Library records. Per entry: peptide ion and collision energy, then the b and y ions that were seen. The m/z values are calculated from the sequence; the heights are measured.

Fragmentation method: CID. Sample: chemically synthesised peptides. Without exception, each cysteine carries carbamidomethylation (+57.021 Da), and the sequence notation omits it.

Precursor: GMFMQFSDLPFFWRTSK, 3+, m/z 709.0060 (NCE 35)
234.145 | 1 [y2]
246.150 | 1 [y4(2+)]
335.193 | 1 [y3]
336.138 | 14 [b3]
339.190 | 1 [y5(2+)]
412.724 | 1 [y6(2+)]
467.178 | 6 [b4]
486.259 | 1 [y7(2+)]
491.294 | 1 [y4]
534.785 | 8 [y8(2+)]
591.327 | 11 [y9(2+)]
595.237 | 8 [b5]
648.840 | 5 [y10(2+)]
677.373 | 5 [y5]
692.356 | 41 [y11(2+)]
742.305 | 6 [b6]
765.891 | 80 [y12(2+)]
824.441 | 2 [y6]
829.337 | 2 [b7]
829.920 | 95 [y13(2+)]
895.440 | 88 [y14(2+)]
895.913 | 88 [b14(2+)]
944.364 | 3 [b8]
946.437 | 1 [b15(2+)]
968.974 | 100 [y15(2+)]
971.510 | 1 [y7]
989.953 | 2 [b16(2+)]
1034.495 | 1 [y16(2+)]
1057.448 | 1 [b9]
1068.562 | 1 [y8]
1154.501 | 1 [b10]
1181.647 | 1 [y9]
1301.569 | 1 [b11]
1383.706 | 1 [y11]
1448.638 | 1 [b12]
1530.774 | 1 [y12]
1658.833 | 1 [y13]
1790.818 | 1 [b14]

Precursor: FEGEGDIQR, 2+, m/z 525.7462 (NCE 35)
175.119 | 2 [y1]
266.148 | 1 [y4(2+)]
277.118 | 35 [b2]
303.178 | 4 [y2]
334.140 | 4 [b3]
359.180 | 1 [y6(2+)]
387.691 | 2 [y7(2+)]
416.262 | 6 [y3]
452.212 | 2 [y8(2+)]
463.182 | 12 [b4]
520.204 | 1 [b5]
531.289 | 2 [y4]
588.310 | 29 [y5]
635.231 | 3 [b6]
717.353 | 6 [y6]
748.315 | 1 [b7]
774.374 | 100 [y7]
876.373 | 2 [b8]
903.417 | 3 [y8]

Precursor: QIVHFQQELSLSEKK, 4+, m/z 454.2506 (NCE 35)
138.108 | 9 [y2(2+)]
147.113 | 3 [y1]
202.127 | 1 [y5(3+)]
242.150 | 3 [b2]
246.145 | 12 [y4(2+)]
268.832 | 1 [y7(3+)]
275.208 | 16 [y2]
302.687 | 14 [y5(2+)]
313.176 | 2 [b5(2+)]
341.218 | 2 [b3]
346.203 | 20 [y6(2+)]
354.533 | 6 [y9(3+)]
377.206 | 5 [b6(2+)]
397.219 | 4 [y10(3+)]
402.745 | 33 [y7(2+)]
404.250 | 11 [y3]
441.235 | 22 [b7(2+)]
446.242 | 62 [y11(3+)]
467.266 | 15 [y8(2+)]
478.277 | 3 [b4]
491.282 | 65 [y4]
491.928 | 100 [y12(3+)]
505.756 | 1 [b8(2+)]
524.951 | 85 [y13(3+)]
531.295 | 38 [y9(2+)]
556.630 | 22 [b14(3+)]
562.298 | 9 [b9(2+)]
562.646 | 9 [y14(3+)]
595.325 | 12 [y10(2+)]
604.366 | 20 [y5]
605.814 | 6 [b10(2+)]
625.346 | 7 [b5]
662.356 | 1 [b11(2+)]
668.859 | 11 [y11(2+)]
691.398 | 25 [y6]
737.388 | 3 [y12(2+)]
753.404 | 7 [b6]
770.394 | 1 [b13(2+)]
786.923 | 1 [y13(2+)]
804.483 | 1 [y7]
1010.505 | 1 [b8]
1061.584 | 1 [y9]
1123.589 | 1 [b9]

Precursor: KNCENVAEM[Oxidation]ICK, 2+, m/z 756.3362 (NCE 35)
243.145 | 8 [b2]
307.143 | 67 [y2]
373.169 | 1 [b6(2+)]
384.175 | 1 [y6(2+)]
403.176 | 7 [b3]
420.228 | 24 [y3]
473.208 | 3 [b8(2+)]
532.218 | 20 [b4]
546.726 | 14 [b9(2+)]
555.252 | 1 [y9(2+)]
567.263 | 68 [y4]
603.268 | 10 [b10(2+)]
635.267 | 6 [y10(2+)]
646.261 | 14 [b5]
683.283 | 22 [b11(2+)]
692.289 | 86 [y11(2+)]
696.305 | 61 [y5]
745.330 | 41 [b6]
767.343 | 100 [y6]
816.367 | 36 [b7]
866.411 | 36 [y7]
945.409 | 67 [b8]
980.454 | 71 [y8]
1092.445 | 32 [b9]
1109.497 | 47 [y9]
1205.529 | 80 [b10]
1269.527 | 57 [y10]
1365.560 | 25 [b11]
1383.570 | 91 [y11]

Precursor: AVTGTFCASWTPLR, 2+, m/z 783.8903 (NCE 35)
272.160 | 2 [b3]
288.203 | 1 [y2]
329.182 | 1 [b4]
385.256 | 58 [y3]
430.230 | 5 [b5]
486.303 | 100 [y4]
495.745 | 1 [y8(2+)]
569.279 | 1 [y9(2+)]
577.298 | 7 [b6]
619.803 | 1 [y10(2+)]
648.314 | 6 [y11(2+)]
672.383 | 21 [y5]
698.838 | 74 [y12(2+)]
737.329 | 6 [b7]
748.372 | 3 [y13(2+)]
759.415 | 29 [y6]
808.366 | 8 [b8]
830.452 | 16 [y7]
895.398 | 9 [b9]
990.483 | 34 [y8]
1081.477 | 36 [b10]
1137.551 | 22 [y9]
1182.525 | 32 [b11]
1238.599 | 5 [y10]
1279.578 | 1 [b12]
1295.620 | 7 [y11]
1392.662 | 5 [b13]
1396.668 | 4 [y12]

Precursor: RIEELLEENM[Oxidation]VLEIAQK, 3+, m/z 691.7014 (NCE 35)
200.121 | 1 [b3(2+)]
270.192 | 1 [b2]
275.171 | 9 [y2]
321.184 | 1 [b5(2+)]
346.208 | 39 [y3]
377.727 | 2 [b6(2+)]
399.235 | 5 [b3]
400.747 | 5 [y7(2+)]
442.248 | 7 [b7(2+)]
459.293 | 46 [y4]
474.265 | 6 [y8(2+)]
506.769 | 5 [b8(2+)]
528.278 | 5 [b4]
531.287 | 11 [y9(2+)]
563.791 | 6 [b9(2+)]
588.335 | 47 [y5]
595.808 | 12 [y10(2+)]
637.308 | 100 [b10(2+)]
641.362 | 17 [b5]
660.329 | 17 [y11(2+)]
701.419 | 52 [y6]
743.385 | 40 [b12(2+)]
754.446 | 20 [b6]
773.413 | 1 [y13(2+)]
800.488 | 39 [y7]
807.906 | 71 [b13(2+)]
837.935 | 1 [y14(2+)]
864.448 | 69 [b14(2+)]
883.488 | 21 [b7]
899.966 | 50 [b15(2+)]
902.456 | 3 [y15(2+)]
947.523 | 7 [y8]
963.996 | 57 [b16(2+)]
1012.531 | 12 [b8]
1061.566 | 7 [y9]
1126.574 | 4 [b9]
1190.609 | 4 [y10]
1273.609 | 3 [b10]
1319.651 | 4 [y11]
1372.678 | 2 [b11]
1485.762 | 1 [b12]